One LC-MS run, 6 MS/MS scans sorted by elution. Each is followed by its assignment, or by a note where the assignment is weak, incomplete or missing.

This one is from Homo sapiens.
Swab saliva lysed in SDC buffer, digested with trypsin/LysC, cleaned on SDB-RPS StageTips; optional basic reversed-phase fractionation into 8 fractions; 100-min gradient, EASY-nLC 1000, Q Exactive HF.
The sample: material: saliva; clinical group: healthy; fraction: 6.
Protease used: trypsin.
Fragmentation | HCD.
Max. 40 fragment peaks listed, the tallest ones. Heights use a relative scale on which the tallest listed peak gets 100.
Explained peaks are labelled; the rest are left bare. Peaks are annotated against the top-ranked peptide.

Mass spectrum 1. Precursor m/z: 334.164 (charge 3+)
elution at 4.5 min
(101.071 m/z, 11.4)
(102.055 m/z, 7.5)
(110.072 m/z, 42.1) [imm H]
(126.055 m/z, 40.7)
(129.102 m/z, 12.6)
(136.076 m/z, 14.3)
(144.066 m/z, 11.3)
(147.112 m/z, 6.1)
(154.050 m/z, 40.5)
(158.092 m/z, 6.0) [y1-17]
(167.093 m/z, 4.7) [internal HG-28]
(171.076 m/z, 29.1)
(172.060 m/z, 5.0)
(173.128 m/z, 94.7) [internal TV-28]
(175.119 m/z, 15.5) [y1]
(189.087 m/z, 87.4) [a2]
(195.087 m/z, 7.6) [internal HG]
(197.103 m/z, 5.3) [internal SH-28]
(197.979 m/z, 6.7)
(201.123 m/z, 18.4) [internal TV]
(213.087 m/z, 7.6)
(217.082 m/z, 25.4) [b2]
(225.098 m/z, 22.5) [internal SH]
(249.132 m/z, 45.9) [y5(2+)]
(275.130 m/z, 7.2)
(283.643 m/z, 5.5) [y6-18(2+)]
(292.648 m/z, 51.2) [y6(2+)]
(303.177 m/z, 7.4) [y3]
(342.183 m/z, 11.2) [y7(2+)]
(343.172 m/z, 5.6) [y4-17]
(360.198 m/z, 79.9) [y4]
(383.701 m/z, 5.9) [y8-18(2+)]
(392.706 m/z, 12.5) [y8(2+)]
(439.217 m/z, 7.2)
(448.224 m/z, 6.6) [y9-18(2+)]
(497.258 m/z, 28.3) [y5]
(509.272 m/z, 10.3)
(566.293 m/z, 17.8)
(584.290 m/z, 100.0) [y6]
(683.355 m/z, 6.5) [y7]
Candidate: SQ[Deamidated]TVSHGGAR
ID confidence: 99%
Competing matches: none close
Modified residues: deamidation on Q2
Elemental formula: C39H65N15O16
Share of listed intensity explained: 75%
Bond coverage: 7 of 9
Source protein: Cornulin (CRNN, Q9UBG3)
Residues the ladder does not order: S1-Q2, G8-A9

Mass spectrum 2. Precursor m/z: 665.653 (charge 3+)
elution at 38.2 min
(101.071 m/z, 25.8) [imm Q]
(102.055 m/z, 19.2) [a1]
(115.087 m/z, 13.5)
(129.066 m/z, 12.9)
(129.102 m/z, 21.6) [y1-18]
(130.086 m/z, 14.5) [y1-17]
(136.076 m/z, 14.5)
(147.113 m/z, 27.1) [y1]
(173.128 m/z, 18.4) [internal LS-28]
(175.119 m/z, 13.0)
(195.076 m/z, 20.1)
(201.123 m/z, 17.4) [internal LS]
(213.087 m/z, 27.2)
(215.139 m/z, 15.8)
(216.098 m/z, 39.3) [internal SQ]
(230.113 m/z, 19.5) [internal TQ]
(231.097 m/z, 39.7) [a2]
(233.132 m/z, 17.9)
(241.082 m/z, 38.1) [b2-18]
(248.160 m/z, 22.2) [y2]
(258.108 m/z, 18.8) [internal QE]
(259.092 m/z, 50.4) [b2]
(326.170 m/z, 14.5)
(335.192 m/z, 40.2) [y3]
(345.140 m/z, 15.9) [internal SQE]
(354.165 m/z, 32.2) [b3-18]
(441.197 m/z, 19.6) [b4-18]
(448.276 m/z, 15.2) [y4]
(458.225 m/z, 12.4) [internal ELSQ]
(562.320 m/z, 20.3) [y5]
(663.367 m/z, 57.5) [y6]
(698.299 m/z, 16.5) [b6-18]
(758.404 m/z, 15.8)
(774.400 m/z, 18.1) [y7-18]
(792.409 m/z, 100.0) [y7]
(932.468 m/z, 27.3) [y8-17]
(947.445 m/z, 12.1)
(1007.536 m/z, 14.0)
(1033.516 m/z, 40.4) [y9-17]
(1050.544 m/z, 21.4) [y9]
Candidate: EELSQETQTR[Deamidated]ETNLSTK
ID confidence: 99%
Competing matches: none close
Modified residues: citrullination on R10
Elemental formula: C80H135N23O36
Share of listed intensity explained: 81%
Bond coverage: 9 of 16
Source protein: Envoplakin (EVPL, Q92817)
Residues the ladder does not order: L3-Q8, T9-R10

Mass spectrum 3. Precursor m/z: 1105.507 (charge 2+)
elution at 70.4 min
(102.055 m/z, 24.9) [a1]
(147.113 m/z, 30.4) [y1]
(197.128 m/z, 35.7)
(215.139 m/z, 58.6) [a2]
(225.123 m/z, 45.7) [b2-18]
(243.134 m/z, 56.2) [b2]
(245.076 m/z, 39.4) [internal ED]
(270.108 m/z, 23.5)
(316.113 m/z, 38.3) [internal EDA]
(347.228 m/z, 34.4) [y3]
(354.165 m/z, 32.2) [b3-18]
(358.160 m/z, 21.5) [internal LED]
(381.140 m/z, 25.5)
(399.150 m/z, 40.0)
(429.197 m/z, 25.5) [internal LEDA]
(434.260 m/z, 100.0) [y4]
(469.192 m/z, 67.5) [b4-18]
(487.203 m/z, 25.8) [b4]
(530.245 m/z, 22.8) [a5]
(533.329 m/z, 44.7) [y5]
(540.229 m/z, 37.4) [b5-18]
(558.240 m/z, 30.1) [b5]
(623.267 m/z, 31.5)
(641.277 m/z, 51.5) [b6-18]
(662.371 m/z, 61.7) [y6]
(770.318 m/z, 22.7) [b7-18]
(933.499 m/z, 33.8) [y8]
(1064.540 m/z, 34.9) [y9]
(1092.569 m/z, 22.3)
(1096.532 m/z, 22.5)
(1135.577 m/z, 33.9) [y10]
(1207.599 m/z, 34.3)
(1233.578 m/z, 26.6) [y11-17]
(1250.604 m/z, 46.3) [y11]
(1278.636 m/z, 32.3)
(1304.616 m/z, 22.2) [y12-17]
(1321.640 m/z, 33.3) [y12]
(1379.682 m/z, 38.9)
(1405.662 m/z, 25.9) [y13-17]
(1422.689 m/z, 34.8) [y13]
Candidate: ELEDATETADAMNR[Deamidated]EVSSLK
ID confidence: 70%
Competing matches: ELEDATETADAMN[Deamidated]REVSSLK [25%]
The site of the modification is ambiguous.
Source protein: Myosin-9 (MYH9, P35579)

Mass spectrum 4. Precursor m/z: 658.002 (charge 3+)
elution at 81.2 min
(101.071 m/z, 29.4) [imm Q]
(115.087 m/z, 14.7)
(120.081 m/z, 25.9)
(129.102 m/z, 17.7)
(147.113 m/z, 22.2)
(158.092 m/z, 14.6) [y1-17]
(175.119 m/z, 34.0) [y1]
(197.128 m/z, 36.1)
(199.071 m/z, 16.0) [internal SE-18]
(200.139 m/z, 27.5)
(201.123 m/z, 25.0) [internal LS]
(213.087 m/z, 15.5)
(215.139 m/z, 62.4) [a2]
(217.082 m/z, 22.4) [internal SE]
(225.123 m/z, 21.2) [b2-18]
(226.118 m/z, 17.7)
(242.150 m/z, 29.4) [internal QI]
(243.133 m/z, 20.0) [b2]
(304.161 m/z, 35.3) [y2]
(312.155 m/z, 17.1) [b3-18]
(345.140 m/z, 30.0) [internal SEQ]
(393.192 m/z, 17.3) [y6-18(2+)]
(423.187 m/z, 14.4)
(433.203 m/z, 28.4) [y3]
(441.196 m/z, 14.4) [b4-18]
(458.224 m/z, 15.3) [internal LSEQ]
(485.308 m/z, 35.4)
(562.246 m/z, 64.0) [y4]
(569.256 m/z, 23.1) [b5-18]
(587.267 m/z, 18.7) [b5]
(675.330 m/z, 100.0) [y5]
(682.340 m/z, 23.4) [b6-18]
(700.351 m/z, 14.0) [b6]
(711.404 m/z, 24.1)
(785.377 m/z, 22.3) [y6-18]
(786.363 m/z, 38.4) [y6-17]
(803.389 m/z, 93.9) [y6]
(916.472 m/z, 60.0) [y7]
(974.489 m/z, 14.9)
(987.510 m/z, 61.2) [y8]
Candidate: ELSEQIQR[Deamidated]ALQLEEER
ID confidence: 95%
Competing matches: none close
Modified residues: citrullination on R8
Elemental formula: C82H138N24O32
Share of listed intensity explained: 78%
Bond coverage: 11 of 15
Source protein: Ezrin (EZR, P15311)
Residues the ladder does not order: E1-L2, S3-Q5, Q7-R8

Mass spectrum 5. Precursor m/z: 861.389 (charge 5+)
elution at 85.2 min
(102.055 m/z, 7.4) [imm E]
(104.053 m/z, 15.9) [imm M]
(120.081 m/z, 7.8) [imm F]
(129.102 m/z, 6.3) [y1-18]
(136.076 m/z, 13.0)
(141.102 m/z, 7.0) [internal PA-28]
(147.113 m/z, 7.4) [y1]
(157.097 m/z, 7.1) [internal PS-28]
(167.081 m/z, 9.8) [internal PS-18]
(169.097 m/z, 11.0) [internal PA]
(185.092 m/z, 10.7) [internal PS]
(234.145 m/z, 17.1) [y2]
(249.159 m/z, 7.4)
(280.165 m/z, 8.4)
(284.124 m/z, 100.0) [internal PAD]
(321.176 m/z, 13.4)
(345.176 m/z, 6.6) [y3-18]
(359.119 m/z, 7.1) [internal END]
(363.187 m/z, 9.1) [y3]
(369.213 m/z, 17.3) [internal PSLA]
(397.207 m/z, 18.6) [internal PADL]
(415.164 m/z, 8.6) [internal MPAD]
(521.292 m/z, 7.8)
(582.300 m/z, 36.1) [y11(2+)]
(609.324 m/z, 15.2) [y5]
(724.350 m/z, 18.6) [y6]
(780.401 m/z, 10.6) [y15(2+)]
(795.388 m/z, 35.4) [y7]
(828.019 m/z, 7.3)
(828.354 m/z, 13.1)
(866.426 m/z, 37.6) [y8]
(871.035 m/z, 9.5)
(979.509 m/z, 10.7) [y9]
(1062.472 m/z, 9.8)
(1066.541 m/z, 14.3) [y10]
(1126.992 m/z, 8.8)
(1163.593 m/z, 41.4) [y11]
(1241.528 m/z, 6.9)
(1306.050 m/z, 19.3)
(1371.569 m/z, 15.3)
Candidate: [Acetyl]-EC[Carbamidomethyl]C[Carbamidomethyl]EKPLLEKSHC[Carbamidomethyl]IAEVENDEMPADLPSLAADFVESK
ID confidence: 90%
Competing matches: none close
Modified residues: acetylation on the N-terminus, carbamidomethylation on C2, carbamidomethylation on C3 and carbamidomethylation on C13
Elemental formula: C182H288N46O66S4
Share of listed intensity explained: 78%
Bond coverage: 11 of 36
Source protein: Albumin (ALB, P02768)
Residues the ladder does not order: E1-M22, P23-L26, F33-V34

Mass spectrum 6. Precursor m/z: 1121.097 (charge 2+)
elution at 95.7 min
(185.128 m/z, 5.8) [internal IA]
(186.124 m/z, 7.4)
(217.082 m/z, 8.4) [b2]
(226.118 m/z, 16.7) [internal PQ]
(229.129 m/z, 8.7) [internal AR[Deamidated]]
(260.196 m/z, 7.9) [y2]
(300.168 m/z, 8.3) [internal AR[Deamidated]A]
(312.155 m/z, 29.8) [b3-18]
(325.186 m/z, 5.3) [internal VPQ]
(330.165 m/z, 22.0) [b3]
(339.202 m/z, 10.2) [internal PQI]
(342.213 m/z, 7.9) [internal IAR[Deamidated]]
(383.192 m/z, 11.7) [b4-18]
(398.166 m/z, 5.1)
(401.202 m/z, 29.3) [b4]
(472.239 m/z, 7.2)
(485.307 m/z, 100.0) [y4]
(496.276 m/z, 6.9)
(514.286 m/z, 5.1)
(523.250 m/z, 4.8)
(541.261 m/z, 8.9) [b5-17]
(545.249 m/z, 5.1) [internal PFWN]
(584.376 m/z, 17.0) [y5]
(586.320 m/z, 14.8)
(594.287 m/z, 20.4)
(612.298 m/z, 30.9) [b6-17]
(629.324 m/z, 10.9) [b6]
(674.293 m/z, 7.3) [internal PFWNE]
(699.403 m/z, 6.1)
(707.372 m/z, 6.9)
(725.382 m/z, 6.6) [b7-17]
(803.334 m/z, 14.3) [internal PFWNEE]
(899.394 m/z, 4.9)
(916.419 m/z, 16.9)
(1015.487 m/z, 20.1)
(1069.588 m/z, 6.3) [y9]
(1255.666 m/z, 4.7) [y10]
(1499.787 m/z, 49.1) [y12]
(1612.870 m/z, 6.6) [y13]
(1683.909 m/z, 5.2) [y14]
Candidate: DTIAR[Deamidated]ALPFWNEEIVPQIK
ID confidence: 99%
Competing matches: none close
Modified residues: citrullination on R5
Elemental formula: C104H161N25O30
Share of listed intensity explained: 78%
Bond coverage: 11 of 18
Residues the ladder does not order: D1-T2, P8-F9, N11-I14, P16-Q17, I18-K19